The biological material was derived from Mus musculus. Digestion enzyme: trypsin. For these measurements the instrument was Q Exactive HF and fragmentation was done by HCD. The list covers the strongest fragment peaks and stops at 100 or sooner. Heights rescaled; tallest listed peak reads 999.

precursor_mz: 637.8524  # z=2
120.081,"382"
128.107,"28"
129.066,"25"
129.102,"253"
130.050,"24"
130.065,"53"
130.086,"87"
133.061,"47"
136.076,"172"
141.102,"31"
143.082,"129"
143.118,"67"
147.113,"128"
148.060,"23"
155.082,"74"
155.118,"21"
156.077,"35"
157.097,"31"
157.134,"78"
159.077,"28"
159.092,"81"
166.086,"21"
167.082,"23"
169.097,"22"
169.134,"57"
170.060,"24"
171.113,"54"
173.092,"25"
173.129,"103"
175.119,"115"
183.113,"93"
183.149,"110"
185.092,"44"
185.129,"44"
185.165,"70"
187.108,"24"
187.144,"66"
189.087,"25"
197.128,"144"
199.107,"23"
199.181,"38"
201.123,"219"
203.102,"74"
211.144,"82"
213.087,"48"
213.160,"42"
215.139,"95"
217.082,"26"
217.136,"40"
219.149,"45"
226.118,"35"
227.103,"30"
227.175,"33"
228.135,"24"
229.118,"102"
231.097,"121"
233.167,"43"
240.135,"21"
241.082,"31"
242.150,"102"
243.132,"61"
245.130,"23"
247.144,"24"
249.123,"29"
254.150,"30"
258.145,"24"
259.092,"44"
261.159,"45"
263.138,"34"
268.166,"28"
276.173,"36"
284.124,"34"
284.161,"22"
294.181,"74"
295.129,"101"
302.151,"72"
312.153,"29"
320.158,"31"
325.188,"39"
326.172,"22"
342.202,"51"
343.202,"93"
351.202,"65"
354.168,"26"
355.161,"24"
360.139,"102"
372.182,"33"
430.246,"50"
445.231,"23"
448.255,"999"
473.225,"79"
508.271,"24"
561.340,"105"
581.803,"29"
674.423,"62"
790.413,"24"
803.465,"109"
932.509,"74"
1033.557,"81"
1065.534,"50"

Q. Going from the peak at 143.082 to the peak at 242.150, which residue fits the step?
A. The gap equals 99.068 and corresponds to valine (V), which has a residue mass of 99.068.

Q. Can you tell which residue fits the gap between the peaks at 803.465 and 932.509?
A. The interval measures 129.044 and matches glutamate (E), residue mass 129.043.

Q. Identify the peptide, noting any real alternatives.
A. AAVTEEIIPGFK (confidence 99%)

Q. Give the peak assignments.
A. 120.081 imm. F | 129.102 y1-H2O | 130.086 y1-NH3 | 143.082 b2 | 147.113 y1 | 242.150 b3 | 268.166 int(IPG) | 276.173 y2-H2O | 294.181 y2 | 302.151 int(PGF) | 325.188 b4-H2O | 343.202 b4 | 351.202 y3 | 360.139 int(TEE) | 430.246 y4-H2O | 448.255 y4 | 473.225 int(TEEI) | 508.271 y9-H2O++ | 561.340 y5 | 674.423 y6 | 803.465 y7 | 932.509 y8 | 1033.557 y9

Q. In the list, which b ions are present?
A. b2, b3 and b4.

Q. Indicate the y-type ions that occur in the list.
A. y1, y2, y3, y4, y5, y6, y7, y8 and y9.